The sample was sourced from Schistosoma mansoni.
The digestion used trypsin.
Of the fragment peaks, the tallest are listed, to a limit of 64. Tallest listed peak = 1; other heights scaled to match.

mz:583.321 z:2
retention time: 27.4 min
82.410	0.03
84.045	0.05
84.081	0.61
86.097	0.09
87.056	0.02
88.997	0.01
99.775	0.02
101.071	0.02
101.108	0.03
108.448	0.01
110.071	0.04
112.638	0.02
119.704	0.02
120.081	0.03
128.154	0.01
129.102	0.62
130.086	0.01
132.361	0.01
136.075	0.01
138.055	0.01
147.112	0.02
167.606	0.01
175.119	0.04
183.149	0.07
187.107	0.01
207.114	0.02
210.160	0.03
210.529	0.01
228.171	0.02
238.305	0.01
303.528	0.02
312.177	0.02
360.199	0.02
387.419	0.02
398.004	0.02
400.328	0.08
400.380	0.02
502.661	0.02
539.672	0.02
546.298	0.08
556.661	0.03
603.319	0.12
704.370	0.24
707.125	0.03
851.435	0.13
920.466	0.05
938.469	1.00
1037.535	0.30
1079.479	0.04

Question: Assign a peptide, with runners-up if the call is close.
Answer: KVSFTGSVAGGR 99%

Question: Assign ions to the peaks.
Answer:
  175.119 y1
  360.199 y4
  546.298 y6
  603.319 y7
  704.370 y8
  851.435 y9
  938.469 y10
  1037.535 y11
  228.171 b2
  920.466 y10-H2O
  210.160 b2-H2O
  101.108 a1
  187.107 int VS
  84.081 imm K-NH3
  120.081 imm F

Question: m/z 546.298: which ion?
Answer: mz=546.298; ion=y6; description=the last 6 residues (SVAGGR), charge 1+

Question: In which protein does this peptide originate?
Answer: Aldedh domain-containing protein (G4VAZ9), residues 244 to 255.

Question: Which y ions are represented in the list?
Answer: y1, y4, y6, y7, y8, y9, y10 and y11.